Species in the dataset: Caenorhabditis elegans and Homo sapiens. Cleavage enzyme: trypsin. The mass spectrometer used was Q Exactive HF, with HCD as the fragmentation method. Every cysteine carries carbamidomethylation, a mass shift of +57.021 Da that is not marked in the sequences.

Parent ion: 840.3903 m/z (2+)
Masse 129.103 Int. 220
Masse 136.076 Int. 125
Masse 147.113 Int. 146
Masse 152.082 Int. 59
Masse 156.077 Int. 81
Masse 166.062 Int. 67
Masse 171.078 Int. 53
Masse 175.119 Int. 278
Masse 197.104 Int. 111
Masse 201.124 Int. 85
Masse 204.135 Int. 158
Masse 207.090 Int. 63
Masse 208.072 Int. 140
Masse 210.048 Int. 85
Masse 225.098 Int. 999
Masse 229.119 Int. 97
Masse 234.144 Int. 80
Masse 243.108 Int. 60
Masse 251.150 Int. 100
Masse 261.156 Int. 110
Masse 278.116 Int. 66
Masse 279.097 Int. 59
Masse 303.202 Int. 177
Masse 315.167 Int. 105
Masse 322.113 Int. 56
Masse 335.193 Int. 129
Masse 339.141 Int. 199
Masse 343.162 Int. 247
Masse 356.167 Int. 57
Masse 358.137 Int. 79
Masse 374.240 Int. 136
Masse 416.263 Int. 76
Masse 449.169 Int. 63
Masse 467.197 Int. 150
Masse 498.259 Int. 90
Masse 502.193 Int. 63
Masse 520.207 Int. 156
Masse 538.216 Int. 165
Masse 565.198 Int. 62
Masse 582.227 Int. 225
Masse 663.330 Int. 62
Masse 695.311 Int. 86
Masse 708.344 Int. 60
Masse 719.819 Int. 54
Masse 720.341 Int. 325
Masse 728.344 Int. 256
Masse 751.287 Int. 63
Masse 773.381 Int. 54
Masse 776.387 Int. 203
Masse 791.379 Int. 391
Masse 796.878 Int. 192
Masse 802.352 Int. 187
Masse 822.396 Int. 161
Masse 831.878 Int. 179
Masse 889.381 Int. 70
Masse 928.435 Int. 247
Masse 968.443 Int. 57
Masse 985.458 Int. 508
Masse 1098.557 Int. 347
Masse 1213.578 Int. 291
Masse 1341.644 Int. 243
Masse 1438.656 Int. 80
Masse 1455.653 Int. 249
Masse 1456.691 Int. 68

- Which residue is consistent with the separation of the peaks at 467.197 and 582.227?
  Measured gap 115.030 versus residue mass 115.027: a match to aspartate (D).

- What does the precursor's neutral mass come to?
  Result 1678.766 Da; calc: (m/z − 1.00728) × 2.

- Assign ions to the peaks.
  m/z 175.119: y1
m/z 197.104: a2
m/z 201.124: internal DL-CO
m/z 207.090: b2-H2O
m/z 225.098: b2
m/z 229.119: internal DL
m/z 243.108: internal NQ
m/z 322.113: b3-NH3
m/z 339.141: b3
m/z 358.137: internal NQD
m/z 416.263: y3
m/z 467.197: b4
m/z 565.198: b5-NH3
m/z 582.227: b5
m/z 663.330: y5
m/z 695.311: b6
m/z 719.819: y13-NH3++
m/z 720.341: y6
m/z 728.344: y13++
m/z 773.381: y7-H2O
m/z 791.379: y7
m/z 796.878: y14++
m/z 831.878: prec-NH3++
m/z 889.381: b8
m/z 928.435: y8
m/z 968.443: y9-NH3
m/z 985.458: y9
m/z 1098.557: y10
m/z 1213.578: y11
m/z 1341.644: y12
m/z 1438.656: y13-NH3
m/z 1455.653: y13

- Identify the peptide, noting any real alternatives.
  SHNQDLGHAGSCLQR [99%]